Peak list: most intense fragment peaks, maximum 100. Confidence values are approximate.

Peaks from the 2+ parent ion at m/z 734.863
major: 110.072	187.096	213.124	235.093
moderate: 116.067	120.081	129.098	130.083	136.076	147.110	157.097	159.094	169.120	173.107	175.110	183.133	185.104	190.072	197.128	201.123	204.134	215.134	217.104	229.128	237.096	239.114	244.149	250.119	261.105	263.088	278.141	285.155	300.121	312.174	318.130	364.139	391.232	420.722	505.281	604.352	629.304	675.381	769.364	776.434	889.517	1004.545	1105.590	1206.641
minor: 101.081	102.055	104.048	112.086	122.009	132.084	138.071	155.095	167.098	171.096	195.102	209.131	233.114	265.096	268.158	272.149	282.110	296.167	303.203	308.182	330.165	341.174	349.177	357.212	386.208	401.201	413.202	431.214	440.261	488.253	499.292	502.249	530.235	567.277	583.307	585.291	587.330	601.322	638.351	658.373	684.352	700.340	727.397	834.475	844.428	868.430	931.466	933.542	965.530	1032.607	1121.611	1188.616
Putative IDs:
1. C[Methylthio]ITTDLTAVNLMK | 0.99
Modified residues: methylthio (MMTS) blocking on C1 | Monoisotopic mass: 1467.7135 Da | Share of listed intensity explained: 37% | Bonds covered: 9 of 12 | Measured neutral mass: 1467.711 Da | Order not shown by the fragments: C1-I2, N10-M12
Assignments:
m/z 147.11: y1+
m/z 505.28: y4+
m/z 604.35: y5+
m/z 675.38: y6+
m/z 776.43: y7+
m/z 889.52: y8+
m/z 1004.55: y9+
m/z 1105.59: y10+
m/z 1206.64: y11+
m/z 263.09: b2+
m/z 364.14: b3+
m/z 488.25: y4-NH3+
m/z 122.01: a1+
m/z 235.09: a2+
m/z 285.16: AVN internal
m/z 300.12: TTD-H2O internal
m/z 318.13: TTD internal
m/z 330.17: TDL internal
m/z 401.20: DLTA internal
m/z 431.21: ITTD internal

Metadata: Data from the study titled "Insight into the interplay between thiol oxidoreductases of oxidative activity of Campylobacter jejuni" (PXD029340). This one is from Campylobacter jejuni subsp. jejuni 81116. The sample: strain: 81116; genome: CP000814; material: cells; extract: periplasmic proteins (osmotic shock, TCA precipitation); medium: BHI with 5% fetal bovine serum; time: 16-18 h; setting: microaerobic, 37 °C. Peptides were produced with trypsin as the protease. Data acquired on Q Exactive.